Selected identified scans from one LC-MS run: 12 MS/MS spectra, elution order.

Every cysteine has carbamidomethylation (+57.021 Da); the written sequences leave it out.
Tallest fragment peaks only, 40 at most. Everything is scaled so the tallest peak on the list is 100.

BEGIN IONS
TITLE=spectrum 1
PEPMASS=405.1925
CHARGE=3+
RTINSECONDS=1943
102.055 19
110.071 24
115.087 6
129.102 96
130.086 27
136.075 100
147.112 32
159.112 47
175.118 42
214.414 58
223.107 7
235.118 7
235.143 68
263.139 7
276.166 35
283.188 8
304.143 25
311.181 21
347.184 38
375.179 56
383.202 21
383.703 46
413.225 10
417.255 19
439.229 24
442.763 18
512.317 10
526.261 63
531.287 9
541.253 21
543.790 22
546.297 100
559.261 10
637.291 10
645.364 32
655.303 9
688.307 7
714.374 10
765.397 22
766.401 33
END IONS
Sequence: RM(ox)APSESYTR, almost certain
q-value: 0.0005; Neutral mass: 1212.556 Da
Interpreted peaks: Imm-E at 102.055; Imm-Y at 136.075; y1 at 175.118; y2 at 276.166; b2 at 304.143; b3-CH4SO at 311.181; a3 at 347.184; b3 at 375.179; y3 at 439.229; y4 at 526.261; b5-H2O at 541.253; b5 at 559.261; y5-H2O at 637.291; y5 at 655.303; b6 at 688.307

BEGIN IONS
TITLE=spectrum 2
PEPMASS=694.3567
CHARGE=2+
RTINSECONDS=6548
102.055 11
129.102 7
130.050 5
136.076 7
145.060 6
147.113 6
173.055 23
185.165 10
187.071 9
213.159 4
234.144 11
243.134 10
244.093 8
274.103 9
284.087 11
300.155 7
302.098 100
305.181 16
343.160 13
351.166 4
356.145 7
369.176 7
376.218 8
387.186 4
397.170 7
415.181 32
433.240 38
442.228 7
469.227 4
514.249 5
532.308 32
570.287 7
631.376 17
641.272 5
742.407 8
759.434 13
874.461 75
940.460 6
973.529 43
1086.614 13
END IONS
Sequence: DGELVDQVVGAASK, almost certain
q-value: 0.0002; Neutral mass: 1386.699 Da
Interpreted peaks: Imm-E at 102.055; y1-H2O at 129.102; a2 at 145.060; y1 at 147.113; b2 at 173.055; internal LV-CO at 185.165; internal GE at 187.071; internal LV at 213.159; y2 at 234.144; internal EL at 243.134; internal DQ at 244.093; a3 at 274.103; b3-H2O at 284.087; internal GEL at 300.155; b3 at 302.098; y3 at 305.181; internal VDQ at 343.160; y4 at 376.218; a4 at 387.186; b4-H2O at 397.170; b4 at 415.181; y5 at 433.240; internal VDQV at 442.228; b5 at 514.249; y6 at 532.308; y7 at 631.376; y8-NH3 at 742.407; y8 at 759.434; y9 at 874.461; y10 at 973.529; y11 at 1086.614

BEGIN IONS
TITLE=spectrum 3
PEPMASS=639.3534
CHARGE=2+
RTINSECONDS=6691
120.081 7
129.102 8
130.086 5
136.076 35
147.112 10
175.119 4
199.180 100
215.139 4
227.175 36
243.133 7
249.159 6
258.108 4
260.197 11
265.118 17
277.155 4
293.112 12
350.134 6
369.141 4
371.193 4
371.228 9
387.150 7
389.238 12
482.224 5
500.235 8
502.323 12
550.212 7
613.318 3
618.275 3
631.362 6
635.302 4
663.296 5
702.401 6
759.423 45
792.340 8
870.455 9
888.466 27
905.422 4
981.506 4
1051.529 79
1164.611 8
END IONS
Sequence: IIYEGAEIELK, almost certain
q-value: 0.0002; Neutral mass: 1276.692 Da
Interpreted peaks: y1-H2O at 129.102; y1-NH3 at 130.086; Imm-Y at 136.076; y1 at 147.112; a2 at 199.180; internal EI-CO at 215.139; b2 at 227.175; internal EI at 243.133; internal IY-CO at 249.159; internal EGA at 258.108; y2 at 260.197; internal YE-CO at 265.118; internal IY at 277.155; internal YE at 293.112; internal YEG at 350.134; internal GAEI at 371.193; y3-H2O at 371.228; internal EGAE at 387.150; y3 at 389.238; y4 at 502.323; y5 at 631.362; y6 at 702.401; y7 at 759.423; y8-H2O at 870.455; y8 at 888.466; y9 at 1051.529; y10 at 1164.611

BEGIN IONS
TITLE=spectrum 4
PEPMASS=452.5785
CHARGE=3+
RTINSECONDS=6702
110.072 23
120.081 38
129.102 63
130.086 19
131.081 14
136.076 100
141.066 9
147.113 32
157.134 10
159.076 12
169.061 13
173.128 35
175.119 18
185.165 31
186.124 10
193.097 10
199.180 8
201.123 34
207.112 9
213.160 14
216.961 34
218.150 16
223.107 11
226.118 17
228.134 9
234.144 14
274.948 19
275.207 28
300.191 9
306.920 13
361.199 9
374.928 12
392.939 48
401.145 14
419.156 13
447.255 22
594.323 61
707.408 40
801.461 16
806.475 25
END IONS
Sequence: EGYSIVIFGDKK, almost certain
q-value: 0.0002; Neutral mass: 1354.714 Da
Interpreted peaks: Imm-F at 120.081; y1-H2O at 129.102; y1-NH3 at 130.086; Imm-Y at 136.076; y1 at 147.113; a2 at 159.076; b2-H2O at 169.061; internal SI-CO at 173.128; internal IV-CO at 185.165; internal SI at 201.123; internal IV at 213.160; y2 at 275.207; internal SIV at 300.191; b4-H2O at 419.156; y4 at 447.255; y5 at 594.323; y6 at 707.408; y7 at 806.475

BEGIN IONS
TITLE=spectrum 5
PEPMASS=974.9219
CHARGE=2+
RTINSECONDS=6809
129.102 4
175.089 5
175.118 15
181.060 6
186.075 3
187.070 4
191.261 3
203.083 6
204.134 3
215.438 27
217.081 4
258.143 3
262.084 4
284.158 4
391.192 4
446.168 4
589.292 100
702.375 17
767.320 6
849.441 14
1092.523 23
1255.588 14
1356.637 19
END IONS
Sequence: MAENM(ox)TYNEFLPTTDR, almost certain
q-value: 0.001; Neutral mass: 1947.829 Da
Interpreted peaks: a2 at 175.089; y1 at 175.118; b2 at 203.083; internal TD at 217.081; internal NM(ox) at 262.084; y3 at 391.192; b4 at 446.168; y5 at 589.292; y6 at 702.375; y7 at 849.441; y9 at 1092.523; y10 at 1255.588; y11 at 1356.637

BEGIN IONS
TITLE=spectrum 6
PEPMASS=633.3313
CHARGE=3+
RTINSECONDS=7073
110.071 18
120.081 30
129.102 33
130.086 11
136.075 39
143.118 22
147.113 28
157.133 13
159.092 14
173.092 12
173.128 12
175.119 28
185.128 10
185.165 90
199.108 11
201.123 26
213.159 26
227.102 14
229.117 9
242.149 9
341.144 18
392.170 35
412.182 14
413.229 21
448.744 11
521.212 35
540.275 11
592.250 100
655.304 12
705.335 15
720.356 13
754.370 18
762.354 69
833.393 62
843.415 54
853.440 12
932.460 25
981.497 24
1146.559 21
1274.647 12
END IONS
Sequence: LVPENAKDVVAGIAEGCR, almost certain
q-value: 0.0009; Neutral mass: 1896.972 Da
Interpreted peaks: internal IA-CO at 157.133; y1 at 175.119; internal IA at 185.128; a2 at 185.165; internal PE-CO at 199.108; b2 at 213.159; internal PE at 227.102; internal AGI at 242.149; internal PEN at 341.144; y3 at 392.170; internal PENA at 412.182; y4 at 521.212; internal PENAK at 540.275; y5 at 592.250; internal PENAKD at 655.304; y6 at 705.335; y7 at 762.354; y8 at 833.393; y16++ at 843.415; y9 at 932.460; y11 at 1146.559; y12 at 1274.647

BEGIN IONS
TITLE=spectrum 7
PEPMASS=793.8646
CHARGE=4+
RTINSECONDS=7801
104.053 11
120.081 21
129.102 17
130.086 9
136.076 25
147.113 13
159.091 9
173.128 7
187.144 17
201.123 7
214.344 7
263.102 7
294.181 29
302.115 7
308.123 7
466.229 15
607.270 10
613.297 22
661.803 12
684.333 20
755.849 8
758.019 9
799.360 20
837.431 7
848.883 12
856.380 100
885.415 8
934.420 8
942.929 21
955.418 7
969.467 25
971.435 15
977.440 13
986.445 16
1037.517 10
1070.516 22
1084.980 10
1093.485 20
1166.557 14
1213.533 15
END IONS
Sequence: QEEREALDKLNAEQDDSMTLGDAFGDFK, highly likely
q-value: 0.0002; Neutral mass: 3171.429 Da
Interpreted peaks: Imm-M at 104.053; Imm-F at 120.081; y1-H2O at 129.102; y1-NH3 at 130.086; y1 at 147.113; internal DF at 263.102; y2 at 294.181; y4 at 466.229; y5 at 613.297; y6 at 684.333; y7 at 799.360; y8 at 856.380; b15++ at 885.415; b16-NH3++ at 934.420; b16++ at 942.929; y9 at 969.467; b8 at 971.435; b17-H2O++ at 977.440; b17++ at 986.445; y10 at 1070.516; b19-H2O++ at 1093.485

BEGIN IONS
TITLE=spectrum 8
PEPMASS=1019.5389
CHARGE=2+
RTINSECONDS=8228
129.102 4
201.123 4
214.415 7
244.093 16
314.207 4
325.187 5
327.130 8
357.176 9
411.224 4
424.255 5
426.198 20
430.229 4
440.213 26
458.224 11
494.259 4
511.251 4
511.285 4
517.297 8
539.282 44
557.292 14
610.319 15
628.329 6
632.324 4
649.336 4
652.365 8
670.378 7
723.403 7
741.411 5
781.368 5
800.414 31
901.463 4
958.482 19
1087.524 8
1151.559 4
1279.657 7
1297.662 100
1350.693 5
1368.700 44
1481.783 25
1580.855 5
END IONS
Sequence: DGALTVIAPLEGTPADEAGIK, almost certain
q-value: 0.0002; Neutral mass: 2037.063 Da
Interpreted peaks: y1-H2O at 129.102; internal TV at 201.123; b3 at 244.093; internal LTV at 314.207; b4 at 357.176; internal APLE at 411.224; a5 at 430.229; b5-H2O at 440.213; b5 at 458.224; y5 at 517.297; b6-H2O at 539.282; b6 at 557.292; y6 at 632.324; y13++ at 649.336; b7-H2O at 652.365; b7 at 670.378; b8-H2O at 723.403; b8 at 741.411; y8 at 800.414; y9 at 901.463; y10 at 958.482; y11 at 1087.524; y13-H2O at 1279.657; y13 at 1297.662; y14-H2O at 1350.693; y14 at 1368.700; y15 at 1481.783; y16 at 1580.855

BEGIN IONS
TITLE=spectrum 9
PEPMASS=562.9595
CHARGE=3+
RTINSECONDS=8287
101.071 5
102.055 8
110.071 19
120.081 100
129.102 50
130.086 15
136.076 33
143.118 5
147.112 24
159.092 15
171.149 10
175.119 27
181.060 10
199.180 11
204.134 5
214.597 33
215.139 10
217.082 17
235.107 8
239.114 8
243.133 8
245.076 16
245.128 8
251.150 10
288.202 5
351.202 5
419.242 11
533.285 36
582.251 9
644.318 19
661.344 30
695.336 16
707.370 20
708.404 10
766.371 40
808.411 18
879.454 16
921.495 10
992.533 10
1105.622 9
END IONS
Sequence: DEVTHLALFQNMIR, almost certain
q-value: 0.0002; Neutral mass: 1685.857 Da
Interpreted peaks: Imm-Q at 101.071; Imm-E at 102.055; Imm-H at 110.071; Imm-F at 120.081; y1 at 175.119; a2 at 217.082; internal TH at 239.114; b2 at 245.076; internal HL at 251.150; y2 at 288.202; y3 at 419.242; y4 at 533.285; b5 at 582.251; y5-NH3 at 644.318; y5 at 661.344; b6 at 695.336; b7 at 766.371; y6 at 808.411; b8 at 879.454; y7 at 921.495; y8 at 992.533; y9 at 1105.622

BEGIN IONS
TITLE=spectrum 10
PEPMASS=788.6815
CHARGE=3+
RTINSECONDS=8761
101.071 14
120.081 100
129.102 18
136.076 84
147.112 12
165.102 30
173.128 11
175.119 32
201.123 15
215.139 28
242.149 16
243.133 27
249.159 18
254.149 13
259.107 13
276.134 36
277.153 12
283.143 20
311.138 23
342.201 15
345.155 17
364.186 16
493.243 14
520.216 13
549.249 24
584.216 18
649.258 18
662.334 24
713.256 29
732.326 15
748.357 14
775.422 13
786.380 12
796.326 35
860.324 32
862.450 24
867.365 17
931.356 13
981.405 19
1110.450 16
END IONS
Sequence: FQSLYFYLQENAFEM(ox)M(ox)DR, highly likely
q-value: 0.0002; Neutral mass: 2363.023 Da
Interpreted peaks: Imm-Q at 101.071; Imm-F at 120.081; Imm-Y at 136.076; internal SL-CO at 173.128; y1 at 175.119; internal SL at 201.123; internal LQ at 242.149; internal LY-CO at 249.159; b2-NH3 at 259.107; b2 at 276.134; internal LY at 277.153; internal YF-CO at 283.143; internal YF at 311.138; b3-H2O at 345.155; internal SLY at 364.186; y4-CH4SO at 520.216; y4 at 584.216; y5-CH4SO at 649.258; y5 at 713.256; b6 at 786.380; y6-CH4SO at 796.326; y6 at 860.324; y7-CH4SO at 867.365; y7 at 931.356; y8-CH4SO at 981.405; y9-CH4SO at 1110.450

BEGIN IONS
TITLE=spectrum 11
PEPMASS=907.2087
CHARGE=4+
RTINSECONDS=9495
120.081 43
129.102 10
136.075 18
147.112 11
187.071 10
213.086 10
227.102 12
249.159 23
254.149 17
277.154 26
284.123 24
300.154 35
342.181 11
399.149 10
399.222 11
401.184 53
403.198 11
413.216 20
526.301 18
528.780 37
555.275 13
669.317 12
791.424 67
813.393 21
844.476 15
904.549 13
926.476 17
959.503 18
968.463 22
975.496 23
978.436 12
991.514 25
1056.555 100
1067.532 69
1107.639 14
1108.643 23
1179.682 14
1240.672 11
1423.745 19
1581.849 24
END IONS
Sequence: DAIVNPDKDVPEGFYPGVMPPFALPDADVAELVK, highly likely
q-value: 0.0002; Neutral mass: 3624.806 Da
Interpreted peaks: Imm-F at 120.081; y1-H2O at 129.102; Imm-Y at 136.075; y1 at 147.112; b2 at 187.071; internal PD at 213.086; internal PE at 227.102; internal PGV at 254.149; internal PEG at 284.123; b3 at 300.154; internal PPF at 342.181; internal PDAD at 399.149; b4 at 399.222; internal PPFA at 413.216; internal PPFAL at 526.301; y10++ at 528.780; internal PDKDV at 555.275; y15++ at 791.424; y8 at 844.476; y18-NH3++ at 926.476; y9 at 959.503; b9 at 968.463; y10 at 1056.555; b10 at 1067.532; y12 at 1240.672; y15 at 1581.849

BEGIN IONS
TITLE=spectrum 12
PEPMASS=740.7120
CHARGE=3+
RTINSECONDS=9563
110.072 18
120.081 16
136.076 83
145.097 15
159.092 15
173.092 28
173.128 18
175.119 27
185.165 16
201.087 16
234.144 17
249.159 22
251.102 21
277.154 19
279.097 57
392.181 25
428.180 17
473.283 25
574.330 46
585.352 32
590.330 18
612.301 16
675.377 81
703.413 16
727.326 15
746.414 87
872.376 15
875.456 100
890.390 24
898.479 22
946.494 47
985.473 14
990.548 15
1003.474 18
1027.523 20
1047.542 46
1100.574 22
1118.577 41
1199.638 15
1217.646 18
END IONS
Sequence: YDIATYYIVATAEATTNLAR, almost certain
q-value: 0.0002; Neutral mass: 2219.114 Da
Interpreted peaks: Imm-Y at 136.076; internal AT-CO at 145.097; internal AT at 173.092; y1 at 175.119; internal AE at 201.087; internal YI-CO at 249.159; a2 at 251.102; internal YI at 277.154; b2 at 279.097; b3 at 392.181; internal TYY at 428.180; y4 at 473.283; y5 at 574.330; y6 at 675.377; b6 at 727.326; y7 at 746.414; b7-H2O at 872.376; y8 at 875.456; b7 at 890.390; y9 at 946.494; b8-H2O at 985.473; b8 at 1003.474; y10 at 1047.542; y11-H2O at 1100.574; y11 at 1118.577; y12-H2O at 1199.638; y12 at 1217.646

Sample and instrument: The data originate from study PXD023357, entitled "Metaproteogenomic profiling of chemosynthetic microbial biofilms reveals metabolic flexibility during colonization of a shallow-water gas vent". Metaproteogenomic study of filamentous chemosynthetic microbial biofilms at a shallow-water CO2/H2S gas vent, comparing a young biofilm (grown 4 days on glass slides) with an established filament community on rocks. One sample of each stage was analysed by label-free metaproteomics, with metagenomes used for protein identification. Sample details: organism: microbial mat metagenome (Epsilon- and Gammaproteobacteria); material: filamentous microbial biofilm; setting: shallow-water marine gas vent, about 3 m depth; extract: total protein, Laemmli buffer and urea, in-gel trypsin digest; method: label-free nanoLC-MS/MS, C18, Q Exactive HF, data-dependent acquisition. Cleavage enzyme: trypsin.